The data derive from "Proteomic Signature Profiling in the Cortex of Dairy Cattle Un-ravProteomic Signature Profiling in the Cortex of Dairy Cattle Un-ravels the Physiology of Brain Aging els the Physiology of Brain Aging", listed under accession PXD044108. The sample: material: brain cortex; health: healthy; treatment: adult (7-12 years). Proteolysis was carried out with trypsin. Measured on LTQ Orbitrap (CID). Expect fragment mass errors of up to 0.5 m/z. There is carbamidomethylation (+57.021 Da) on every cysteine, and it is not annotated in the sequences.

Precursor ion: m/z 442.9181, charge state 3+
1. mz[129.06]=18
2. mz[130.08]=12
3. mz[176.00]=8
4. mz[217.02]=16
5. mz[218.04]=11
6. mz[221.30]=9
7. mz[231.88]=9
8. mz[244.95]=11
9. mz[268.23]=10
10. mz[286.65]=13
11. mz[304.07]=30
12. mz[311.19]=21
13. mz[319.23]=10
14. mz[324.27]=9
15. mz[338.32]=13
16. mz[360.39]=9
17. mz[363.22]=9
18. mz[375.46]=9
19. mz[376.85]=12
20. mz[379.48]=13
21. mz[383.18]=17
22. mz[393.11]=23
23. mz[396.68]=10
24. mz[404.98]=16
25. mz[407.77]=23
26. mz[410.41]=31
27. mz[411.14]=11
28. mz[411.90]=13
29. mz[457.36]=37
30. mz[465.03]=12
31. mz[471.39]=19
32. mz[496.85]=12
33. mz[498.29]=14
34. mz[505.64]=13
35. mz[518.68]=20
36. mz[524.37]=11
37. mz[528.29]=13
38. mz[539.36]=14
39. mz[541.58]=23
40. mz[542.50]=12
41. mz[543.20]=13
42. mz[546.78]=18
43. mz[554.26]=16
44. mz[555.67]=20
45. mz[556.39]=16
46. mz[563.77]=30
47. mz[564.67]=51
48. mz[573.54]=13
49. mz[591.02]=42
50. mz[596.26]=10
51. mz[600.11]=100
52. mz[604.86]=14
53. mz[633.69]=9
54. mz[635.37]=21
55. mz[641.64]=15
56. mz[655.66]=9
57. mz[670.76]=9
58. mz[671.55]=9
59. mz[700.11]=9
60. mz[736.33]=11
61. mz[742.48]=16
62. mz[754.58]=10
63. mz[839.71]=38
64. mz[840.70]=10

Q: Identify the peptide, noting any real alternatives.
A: KSSGKPAVDPAAAK
Confidence in the match: 0.99

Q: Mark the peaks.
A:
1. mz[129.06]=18 [unknown]
2. mz[130.08]=12 [unknown]
3. mz[176.00]=8 [unknown]
4. mz[217.02]=16 [unknown]
5. mz[218.04]=11 [unknown]
6. mz[221.30]=9 [unknown]
7. mz[231.88]=9 [unknown]
8. mz[244.95]=11 [b5++]
9. mz[268.23]=10 [unknown]
10. mz[286.65]=13 [unknown]
11. mz[304.07]=30 [unknown]
12. mz[311.19]=21 [unknown]
13. mz[319.23]=10 [unknown]
14. mz[324.27]=9 [unknown]
15. mz[338.32]=13 [unknown]
16. mz[360.39]=9 [y4 or b4]
17. mz[363.22]=9 [unknown]
18. mz[375.46]=9 [unknown]
19. mz[376.85]=12 [unknown]
20. mz[379.48]=13 [unknown]
21. mz[383.18]=17 [unknown]
22. mz[393.11]=23 [unknown]
23. mz[396.68]=10 [unknown]
24. mz[404.98]=16 [unknown]
25. mz[407.77]=23 [unknown]
26. mz[410.41]=31 [unknown]
27. mz[411.14]=11 [unknown]
28. mz[411.90]=13 [unknown]
29. mz[457.36]=37 [y5]
30. mz[465.03]=12 [unknown]
31. mz[471.39]=19 [unknown]
32. mz[496.85]=12 [unknown]
33. mz[498.29]=14 [unknown]
34. mz[505.64]=13 [unknown]
35. mz[518.68]=20 [unknown]
36. mz[524.37]=11 [unknown]
37. mz[528.29]=13 [unknown]
38. mz[539.36]=14 [unknown]
39. mz[541.58]=23 [unknown]
40. mz[542.50]=12 [unknown]
41. mz[543.20]=13 [unknown]
42. mz[546.78]=18 [unknown]
43. mz[554.26]=16 [unknown]
44. mz[555.67]=20 [unknown]
45. mz[556.39]=16 [y12++]
46. mz[563.77]=30 [unknown]
47. mz[564.67]=51 [unknown]
48. mz[573.54]=13 [unknown]
49. mz[591.02]=42 [b13++]
50. mz[596.26]=10 [unknown]
51. mz[600.11]=100 [y13++]
52. mz[604.86]=14 [unknown]
53. mz[633.69]=9 [unknown]
54. mz[635.37]=21 [unknown]
55. mz[641.64]=15 [unknown]
56. mz[655.66]=9 [unknown]
57. mz[670.76]=9 [unknown]
58. mz[671.55]=9 [y7]
59. mz[700.11]=9 [unknown]
60. mz[736.33]=11 [unknown]
61. mz[742.48]=16 [y8]
62. mz[754.58]=10 [unknown]
63. mz[839.71]=38 [y9]
64. mz[840.70]=10 [y9 M+1]

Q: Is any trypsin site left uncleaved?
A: 1 altogether: after K1.

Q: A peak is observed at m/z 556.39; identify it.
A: For m/z 556.39, the assignment is y12++: the last 12 residues (SGKPAVDPAAAK), charge 2+.

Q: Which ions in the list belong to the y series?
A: y5, y7, y8, y9, y12 and y13.